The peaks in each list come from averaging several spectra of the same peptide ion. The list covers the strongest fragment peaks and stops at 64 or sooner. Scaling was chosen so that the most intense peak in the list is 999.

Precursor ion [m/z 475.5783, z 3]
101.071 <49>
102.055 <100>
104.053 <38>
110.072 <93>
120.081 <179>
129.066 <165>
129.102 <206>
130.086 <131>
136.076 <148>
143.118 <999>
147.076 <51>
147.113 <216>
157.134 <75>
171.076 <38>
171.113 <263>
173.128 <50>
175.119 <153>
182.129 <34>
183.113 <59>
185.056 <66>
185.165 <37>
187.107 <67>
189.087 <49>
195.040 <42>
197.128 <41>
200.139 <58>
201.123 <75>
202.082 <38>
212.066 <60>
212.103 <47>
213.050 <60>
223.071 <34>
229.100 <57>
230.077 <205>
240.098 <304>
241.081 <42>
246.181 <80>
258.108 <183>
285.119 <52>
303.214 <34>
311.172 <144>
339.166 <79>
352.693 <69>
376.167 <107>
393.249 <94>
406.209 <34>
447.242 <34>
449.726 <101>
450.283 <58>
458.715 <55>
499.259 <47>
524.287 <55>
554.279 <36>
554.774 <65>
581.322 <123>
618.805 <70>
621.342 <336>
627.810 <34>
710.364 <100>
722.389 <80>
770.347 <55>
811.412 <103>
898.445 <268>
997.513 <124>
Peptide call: AVEQVSTEMFRK
Conf.: high
Modifications: none | Formula: C61H101N17O20S | Monoisotopic mass: 1423.7129 Da | Matched intensity: 58% | Bonds covered: 9 of 11 | From protein: Aconitate hydratase A (acnA, P25516)
Fragment matches:
ion	m/z
imm Q	101.071
imm E	102.055
imm M	104.053
imm F	120.081
y1-H2O	129.102
y1-NH3	130.086
a2	143.118
y1	147.113
int. ST-H2O	171.076
b2	171.113
int. VS	187.107
int. ST	189.087
int. EQ-H2O	240.098
int. EQ	258.108
y2	303.214
y6^2	406.209
y7^2	449.726
y3	450.283
y8^2	499.259
y9-H2O^2	554.279
y9-NH3^2	554.774
y4	581.322
y10-H2O^2	618.805
y10^2	627.810
y5	710.364
y6	811.412
y7	898.445
y8	997.513

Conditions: Sample organism: Escherichia coli. The peptide ions were fragmented by HCD.